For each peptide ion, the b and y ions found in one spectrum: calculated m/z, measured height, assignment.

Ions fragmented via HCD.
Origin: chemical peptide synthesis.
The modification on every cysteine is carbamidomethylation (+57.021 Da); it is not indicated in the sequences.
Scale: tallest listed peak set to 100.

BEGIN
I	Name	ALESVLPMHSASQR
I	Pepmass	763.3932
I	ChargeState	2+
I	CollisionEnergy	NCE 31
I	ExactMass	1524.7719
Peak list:
175.1190/6 y(1)+, 185.1284/10 b(2)+, 314.1711/5 b(3)+, 390.2096/1 y(3)+,
401.2031/6 b(4)+, 457.2191/14 y(8)++, 461.2467/1 y(4)+, 500.2715/7 b(5)+,
513.7611/6 y(9)++, 548.2787/5 y(5)+, 606.8113/4 y(11)++, 671.3326/4 y(12)++,
685.3376/7 y(6)+, 727.8746/1 y(13)++, 816.3781/5 y(7)+, 913.4308/100 y(8)+,
1026.5149/26 y(9)+, 1125.5834/6 y(10)+, 1212.6154/7 y(11)+, 1341.6580/4 y(12)+
END

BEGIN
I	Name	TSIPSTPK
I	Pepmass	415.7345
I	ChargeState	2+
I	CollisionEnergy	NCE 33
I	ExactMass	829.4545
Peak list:
147.1128/22 y(1)+, 189.0870/25 b(2)+, 244.1656/61 y(2)+, 265.1526/11 y(5)++,
345.2133/14 y(3)+, 399.2238/3 b(4)+, 432.2453/7 y(4)+, 529.2980/100 y(5)+,
642.3821/14 y(6)+, 729.4141/6 y(7)+
END

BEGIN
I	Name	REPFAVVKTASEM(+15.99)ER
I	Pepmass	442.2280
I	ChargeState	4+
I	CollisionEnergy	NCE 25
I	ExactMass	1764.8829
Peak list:
175.1190/11 y(1)+, 265.6397/4 b(4)++, 286.1510/33 b(2)+, 301.1583/3 b(5)++,
304.1616/12 y(2)+, 383.2037/85 b(3)+, 389.2009/12 y(10)+++, 451.1969/17 y(3)+,
484.2293/61 y(8)++, 530.2722/100 b(4)+, 533.7635/79 y(9)++, 580.2396/10 y(4)+,
583.2977/74 y(10)++, 601.3093/100 b(5)+, 618.8163/82 y(11)++, 658.3539/3 b(12)++,
667.2715/15 y(5)+, 700.3777/20 b(6)+, 738.3087/18 y(6)+, 799.4461/11 b(7)+,
839.3564/45 y(7)+, 967.4513/8 y(8)+
END

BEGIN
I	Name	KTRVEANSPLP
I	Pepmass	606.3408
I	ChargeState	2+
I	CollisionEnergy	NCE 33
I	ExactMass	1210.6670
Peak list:
116.0706/91 y(1)+, 229.1547/5 y(2)+, 326.2074/9 y(3)+, 386.2510/3 b(3)+,
400.2247/8 b(7)++, 413.2395/6 y(4)+, 443.7407/42 b(8)++, 491.7694/3 y(9)++,
492.2671/100 b(9)++, 548.8091/59 b(10)++, 614.3621/6 b(5)+, 685.3992/5 b(6)+,
799.4421/21 b(7)+, 886.4741/41 b(8)+, 1096.6110/53 b(10)+
END

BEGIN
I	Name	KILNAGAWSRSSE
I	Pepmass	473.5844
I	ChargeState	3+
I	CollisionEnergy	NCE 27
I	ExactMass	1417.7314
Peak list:
148.0604/15 y(1)+, 235.0925/4 y(2)+, 235.1603/1 b(4)++, 242.1863/2 b(2)+,
270.6788/11 b(5)++, 283.1324/1 y(5)++, 299.1896/13 b(6)++, 322.1245/1 y(3)+,
334.7081/2 b(7)++, 355.2704/3 b(3)+, 376.1721/32 y(6)++, 411.6907/4 y(7)++,
427.7478/2 b(8)++, 469.3133/19 b(4)+, 478.2256/11 y(4)+, 540.3504/12 b(5)+,
549.3143/5 b(10)++, 565.2576/100 y(5)+, 592.8304/4 b(11)++, 597.3719/44 b(6)+,
636.3464/13 b(12)++, 668.4090/49 b(7)+, 751.3369/76 y(6)+, 822.3741/14 y(7)+,
879.3955/6 y(8)+
END

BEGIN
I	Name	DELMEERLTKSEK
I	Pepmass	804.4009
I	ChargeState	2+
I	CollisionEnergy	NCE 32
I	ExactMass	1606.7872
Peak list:
147.1128/33 y(1)+, 245.0768/100 b(2)+, 276.1554/24 y(2)+, 358.1609/57 b(3)+,
363.1874/72 y(3)+, 489.2014/8 b(4)+, 491.2824/17 y(4)+, 495.7826/5 y(8)++,
560.3038/5 y(9)++, 592.3301/11 y(5)+, 618.2440/3 b(5)+, 625.8241/19 y(10)++,
666.8268/23 b(11)++, 682.3661/42 y(11)++, 705.4141/6 y(6)+, 731.3481/33 b(12)++,
746.8875/45 y(12)++, 861.5153/11 y(7)+, 903.3876/15 b(7)+, 990.5579/19 y(8)+,
1016.4717/9 b(8)+, 1117.5194/20 b(9)+, 1119.6005/24 y(9)+, 1245.6144/55 b(10)+,
1250.6409/32 y(10)+, 1332.6464/10 b(11)+, 1363.7250/8 y(11)+, 1461.6890/16 b(12)+
END

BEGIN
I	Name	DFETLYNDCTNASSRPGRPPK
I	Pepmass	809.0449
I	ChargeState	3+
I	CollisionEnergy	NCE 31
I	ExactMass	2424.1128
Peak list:
147.1128/7 y(1)+, 244.1656/3 y(2)+, 263.1026/41 b(2)+, 341.2183/8 y(3)+,
392.1452/18 b(3)+, 491.2831/5 y(9)++, 493.1929/16 b(4)+, 526.8016/8 y(10)++,
606.2770/7 b(5)+, 634.3469/8 y(12)++, 651.3937/10 y(6)+, 714.3622/33 y(13)++,
771.8757/20 y(14)++, 828.8972/57 y(15)++, 910.4288/100 y(16)++, 966.9709/33 y(17)++,
1017.4947/35 y(18)++, 1082.0160/13 y(19)++
END

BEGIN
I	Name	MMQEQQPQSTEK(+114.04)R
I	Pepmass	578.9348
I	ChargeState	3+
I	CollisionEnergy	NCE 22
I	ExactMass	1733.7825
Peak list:
175.1190/3 y(1)+, 209.1321/2 y(2)++, 263.0883/28 b(2)+, 324.1772/2 y(4)++,
367.6932/5 y(5)++, 391.1468/14 b(3)+, 417.2568/6 y(2)+, 480.2489/100 y(7)++,
520.1894/9 b(4)+, 544.2782/11 y(8)++, 546.2994/6 y(3)+, 608.3074/12 y(9)++,
647.3471/12 y(4)+, 648.2480/13 b(5)+, 672.8287/29 y(10)++, 734.3792/33 y(5)+,
736.8580/84 y(11)++, 776.3066/31 b(6)+, 802.3783/33 y(12)++, 862.4377/4 y(6)+,
873.3593/1 b(7)+, 959.4905/23 y(7)+, 1001.4179/1 b(8)+, 1087.5491/1 y(8)+
END